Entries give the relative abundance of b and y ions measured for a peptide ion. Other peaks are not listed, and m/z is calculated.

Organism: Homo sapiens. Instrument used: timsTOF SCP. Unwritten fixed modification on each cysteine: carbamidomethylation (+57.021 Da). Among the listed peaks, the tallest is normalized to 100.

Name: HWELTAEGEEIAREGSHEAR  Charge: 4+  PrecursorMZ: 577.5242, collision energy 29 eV
246.156=30 "y_2"
324.146=57 "b_2"
334.164=84 "b_5²⁺"
375.199=87 "y_3"
434.203=33 "b_7²⁺"
453.188=82 "b_3"
506.750=58 "y_9²⁺"
512.258=44 "y_4"
527.235=76 "b_9²⁺"
563.292=42 "y_10²⁺"
566.272=26 "b_4"
627.813=60 "y_11²⁺"
656.311=18 "y_6"
667.320=29 "b_5"
692.334=37 "y_12²⁺"
720.845=99 "y_13²⁺"
738.357=54 "b_6"
785.354=60 "y_7"
785.366=100 "y_14²⁺"
820.885=50 "y_15²⁺"
867.400=32 "b_7"
871.409=42 "y_16²⁺"
898.416=34 "b_16²⁺"
924.421=57 "b_8"
927.951=15 "y_17²⁺"
1182.506=30 "b_10"

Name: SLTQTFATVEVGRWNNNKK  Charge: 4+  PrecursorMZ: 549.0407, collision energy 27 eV
275.208=58 "y_2"
302.171=79 "b_3"
430.230=67 "b_4"
508.773=50 "y_8²⁺"
531.277=52 "b_5"
558.307=91 "y_9²⁺"
617.337=57 "y_5"
622.828=59 "y_10²⁺"
672.363=84 "y_11²⁺"
678.346=58 "b_6"
722.886=100 "y_12²⁺"
749.383=6 "b_7"
758.405=44 "y_13²⁺"
803.416=44 "y_6"
831.939=77 "y_14²⁺"
882.463=39 "y_15²⁺"

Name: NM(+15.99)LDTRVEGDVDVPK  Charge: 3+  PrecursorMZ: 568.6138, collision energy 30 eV
244.166=49 "y_2"
262.086=100 "b_2"
343.234=49 "y_3"
374.176=64 "b_6²⁺"
458.261=53 "y_4"
490.197=56 "b_4"
557.329=54 "y_5"
574.256=44 "b_10²⁺"
607.822=33 "y_11²⁺"
623.790=36 "b_11²⁺"
665.336=63 "y_12²⁺"
681.304=54 "b_12²⁺"
721.878=39 "y_13²⁺"
729.378=42 "y_7"
795.396=60 "y_14²⁺"
858.420=37 "y_8"

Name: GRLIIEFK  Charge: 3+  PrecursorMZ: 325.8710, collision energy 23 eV
294.181=67 "y_2"
327.214=97 "b_3"
423.224=80 "y_3"
440.298=100 "b_4"
536.308=62 "y_4"
553.382=51 "b_5"